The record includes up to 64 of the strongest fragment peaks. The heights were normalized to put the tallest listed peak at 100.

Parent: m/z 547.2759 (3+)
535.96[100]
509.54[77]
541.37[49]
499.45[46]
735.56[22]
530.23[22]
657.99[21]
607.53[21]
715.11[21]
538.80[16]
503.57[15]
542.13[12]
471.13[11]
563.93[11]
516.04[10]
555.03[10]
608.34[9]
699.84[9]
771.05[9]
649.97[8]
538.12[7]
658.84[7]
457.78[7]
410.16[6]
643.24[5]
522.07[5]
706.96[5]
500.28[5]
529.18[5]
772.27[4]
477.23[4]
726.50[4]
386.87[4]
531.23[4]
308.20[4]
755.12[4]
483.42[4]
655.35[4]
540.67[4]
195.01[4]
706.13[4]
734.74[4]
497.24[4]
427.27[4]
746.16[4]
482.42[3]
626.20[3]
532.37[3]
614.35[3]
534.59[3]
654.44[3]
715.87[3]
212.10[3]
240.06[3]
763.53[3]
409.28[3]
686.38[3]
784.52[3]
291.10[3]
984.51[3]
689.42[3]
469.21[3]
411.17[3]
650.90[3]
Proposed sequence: NPNTSEPQHLLVM[Dioxidation]K (confidence 0.85)
Modifications: dioxidation on M13
Chemical formula: C69H114N20O24S
Calculated monoisotopic mass: 1638.8036 Da
Backbone bonds with an ion: 6 of 13
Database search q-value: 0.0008
Source protein: Sodium/potassium-transporting ATPase subunit alpha-1 (ATP1A1, P05023)
Residues: 495-508
Interpreted peaks:
535.96[100] none
509.54[77] y13+++
541.37[49] parent-H2O+++
499.45[46] y8++
735.56[22] none
530.23[22] none
657.99[21] y11++
607.53[21] y10++ or b11-H2O++
715.11[21] y12++
538.80[16] none
503.57[15] b9++ or y13-H2O+++
542.13[12] none
471.13[11] y12-H2O+++
563.93[11] y9++
516.04[10] none
555.03[10] y9-H2O++
608.34[9] none
699.84[9] none
771.05[9] none
649.97[8] none
538.12[7] none
658.84[7] none
457.78[7] none
410.16[6] b4-NH3+
643.24[5] b6+
522.07[5] none
706.96[5] none
500.28[5] none
529.18[5] none
772.27[4] none
477.23[4] none
726.50[4] none
386.87[4] none
531.23[4] none
308.20[4] b3-H2O+
755.12[4] none
483.42[4] none
655.35[4] none
540.67[4] none
195.01[4] none
706.13[4] none
734.74[4] none
497.24[4] b5-NH3+
427.27[4] b4+
746.16[4] none
482.42[3] none
626.20[3] b6-NH3+
532.37[3] none
614.35[3] none
534.59[3] none
654.44[3] none
715.87[3] none
212.10[3] b2+
240.06[3] none
763.53[3] y13++
409.28[3] none
686.38[3] none
784.52[3] none
291.10[3] none
984.51[3] none
689.42[3] none
469.21[3] none
411.17[3] none
650.90[3] none

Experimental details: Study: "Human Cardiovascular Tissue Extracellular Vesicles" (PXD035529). Recorded for this sample: organism: Homo sapiens; material: carotid artery tissue extracellular vesicles. The peptides come from proteins digested with trypsin. Note that the data were acquired on Orbitrap Fusion Lumos with CID fragmentation. Fragment m/z values are accurate only to about 0.5.